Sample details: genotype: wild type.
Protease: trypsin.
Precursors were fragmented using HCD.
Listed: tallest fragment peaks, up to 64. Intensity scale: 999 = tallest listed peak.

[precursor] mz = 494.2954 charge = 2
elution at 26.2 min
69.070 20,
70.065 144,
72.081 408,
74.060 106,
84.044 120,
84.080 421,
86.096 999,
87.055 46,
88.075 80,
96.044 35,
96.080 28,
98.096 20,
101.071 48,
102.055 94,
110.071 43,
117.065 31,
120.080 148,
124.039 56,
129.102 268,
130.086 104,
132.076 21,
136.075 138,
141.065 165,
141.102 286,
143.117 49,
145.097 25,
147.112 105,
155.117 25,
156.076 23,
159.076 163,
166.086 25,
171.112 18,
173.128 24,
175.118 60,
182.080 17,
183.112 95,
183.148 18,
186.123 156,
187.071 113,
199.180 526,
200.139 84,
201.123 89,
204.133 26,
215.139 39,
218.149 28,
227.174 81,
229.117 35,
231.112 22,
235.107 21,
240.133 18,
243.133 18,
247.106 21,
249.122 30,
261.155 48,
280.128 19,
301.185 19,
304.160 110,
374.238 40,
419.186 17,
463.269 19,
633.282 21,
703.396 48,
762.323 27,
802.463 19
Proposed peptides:
  (cam)-KVSLELGGK	0.70
  K(cam)VSLELGGK	0.05
The site of the modification is ambiguous.
Neutral mass: 986.576 Da
Fragment ions, assuming the first:
ion	m/z
imm V	72.081
imm E-H2O	84.044
imm K-NH3	84.080
imm L/I	86.096
imm E	102.055
y1-H2O	129.102
y1-NH3	130.086
y1	147.112
b1	186.123
y2	204.133
y3	261.155
y4	374.238
y7	703.396
y8	802.463